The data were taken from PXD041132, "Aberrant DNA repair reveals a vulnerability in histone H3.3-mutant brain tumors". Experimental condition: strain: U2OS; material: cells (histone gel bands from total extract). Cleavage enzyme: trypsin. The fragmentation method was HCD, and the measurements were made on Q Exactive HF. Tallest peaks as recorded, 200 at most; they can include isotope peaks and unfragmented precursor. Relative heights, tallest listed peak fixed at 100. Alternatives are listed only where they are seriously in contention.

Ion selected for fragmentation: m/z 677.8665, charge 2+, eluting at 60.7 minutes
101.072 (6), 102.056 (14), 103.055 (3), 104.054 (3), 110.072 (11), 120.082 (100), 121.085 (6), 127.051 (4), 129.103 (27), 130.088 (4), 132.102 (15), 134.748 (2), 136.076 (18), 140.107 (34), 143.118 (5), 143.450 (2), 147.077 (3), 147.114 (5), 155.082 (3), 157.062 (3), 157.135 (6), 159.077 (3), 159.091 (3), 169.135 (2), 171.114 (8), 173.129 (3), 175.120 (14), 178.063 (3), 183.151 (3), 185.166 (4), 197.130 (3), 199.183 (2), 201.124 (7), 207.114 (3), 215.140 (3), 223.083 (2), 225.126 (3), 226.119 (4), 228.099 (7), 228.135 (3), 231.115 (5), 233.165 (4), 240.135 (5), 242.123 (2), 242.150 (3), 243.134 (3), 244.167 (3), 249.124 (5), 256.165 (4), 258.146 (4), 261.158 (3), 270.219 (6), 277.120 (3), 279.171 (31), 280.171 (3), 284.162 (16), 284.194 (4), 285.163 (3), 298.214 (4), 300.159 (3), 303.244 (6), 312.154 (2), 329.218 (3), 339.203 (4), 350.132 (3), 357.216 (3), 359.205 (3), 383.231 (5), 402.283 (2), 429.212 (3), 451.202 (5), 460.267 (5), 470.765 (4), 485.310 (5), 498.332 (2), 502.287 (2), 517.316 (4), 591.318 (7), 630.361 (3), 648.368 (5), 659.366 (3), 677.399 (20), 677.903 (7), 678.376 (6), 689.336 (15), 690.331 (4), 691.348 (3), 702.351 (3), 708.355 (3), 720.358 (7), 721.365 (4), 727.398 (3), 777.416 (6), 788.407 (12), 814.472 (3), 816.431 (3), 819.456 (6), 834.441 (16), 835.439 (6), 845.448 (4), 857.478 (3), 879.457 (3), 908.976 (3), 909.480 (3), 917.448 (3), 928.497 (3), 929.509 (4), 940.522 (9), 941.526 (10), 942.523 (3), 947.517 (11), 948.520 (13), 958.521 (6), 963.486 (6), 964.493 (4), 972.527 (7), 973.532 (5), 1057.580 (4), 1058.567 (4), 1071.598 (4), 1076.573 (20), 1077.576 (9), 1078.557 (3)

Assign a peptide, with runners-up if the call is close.
1. IGSVKYEGIEFI (prob. 99%)

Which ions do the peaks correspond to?
- 120.082: F immonium
- 279.171: y2+
- 1076.573: b10+
- 136.076: Y immonium
- 834.441: b8+
- 132.102: y1+
- 102.056: E immonium
- 948.520: b9+ 13C
- 947.517: b9+
- 1077.576: b10+ 13C
- 171.114: b2+
- 121.085: F immonium 13C
- 835.439: b8+ 13C
- 777.416: b7+
- 240.135: b3-H2O+
- 143.118: a2+
- 648.368: b6+
- 485.310: b5+
- 1058.567: b10-H2O+
- 339.203: b4-H2O+
- 258.146: b3+
- 929.509: b9-H2O+
- 630.361: b6-H2O+
- 357.216: b4+
- 816.431: b8-H2O+
- 261.158: y2-H2O+
- 300.159: internal EGI
- 329.218: a4+